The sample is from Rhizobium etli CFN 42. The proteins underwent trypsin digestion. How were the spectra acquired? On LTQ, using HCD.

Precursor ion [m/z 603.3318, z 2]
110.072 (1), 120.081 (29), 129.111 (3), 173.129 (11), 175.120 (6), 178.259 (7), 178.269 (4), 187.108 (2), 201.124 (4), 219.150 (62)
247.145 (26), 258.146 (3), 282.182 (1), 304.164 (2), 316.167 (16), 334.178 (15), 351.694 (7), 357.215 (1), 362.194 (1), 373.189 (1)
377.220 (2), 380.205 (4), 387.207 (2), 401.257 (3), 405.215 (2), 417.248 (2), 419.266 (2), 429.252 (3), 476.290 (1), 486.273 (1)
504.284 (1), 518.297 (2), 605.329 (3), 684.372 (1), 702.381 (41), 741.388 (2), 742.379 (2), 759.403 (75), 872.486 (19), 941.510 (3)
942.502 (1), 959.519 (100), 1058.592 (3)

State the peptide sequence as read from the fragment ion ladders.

The neutral mass calculated from the precursor m/z 603.3318 and charge 2+ is 1204.649 Da.

y series, C-terminal end first, starting from the mass of water plus a proton (19.018):
y1 175.120: +156.102 = R
y2 304.164: +129.044 = E
y3 417.248: +113.084 = L/I
y4 518.297: +101.049 = T
y5 605.329: +87.032 = S
y6 702.381: +97.052 = P
y7 759.403: +57.022 = G
y8 872.486: +113.083 = L/I
y9 959.519: +87.033 = S
y10 1058.592: +99.073 = V
Delta (MH+ - last y): 147.06 = F

Stepping through the b ions from the N-terminus, beginning from a proton (1.007):
b2 247.145: +246.138 = a gap (could be F + V, in either order)
b3 334.178: +87.033 = S
b5 504.284: +170.106 = a gap (could be A + V, or G + L/I, in either order)

It matches FVSLGPSTLER, which is 1204.645 Da by calculation. The ladders do not distinguish L from I.

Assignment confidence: confident, 99%
Peaks accounted for:
mz,ion
175.120,y1
304.164,y2
417.248,y3
518.297,y4
605.329,y5
702.381,y6
351.694,y6++
759.403,y7
380.205,y7++
872.486,y8
959.519,y9
1058.592,y10
247.145,b2
334.178,b3
504.284,b5
684.372,y6-H2O
741.388,y7-H2O
742.379,y7-NH3
941.510,y9-H2O
942.502,y9-NH3
316.167,b3-H2O
429.252,b4-H2O
486.273,b5-H2O
219.150,a2
476.290,a5
173.129,int(SL-CO)
187.108,int(VS)
201.124,int(SL)
258.146,int(SLG)
357.215,int(VSLG)
120.081,Imm-F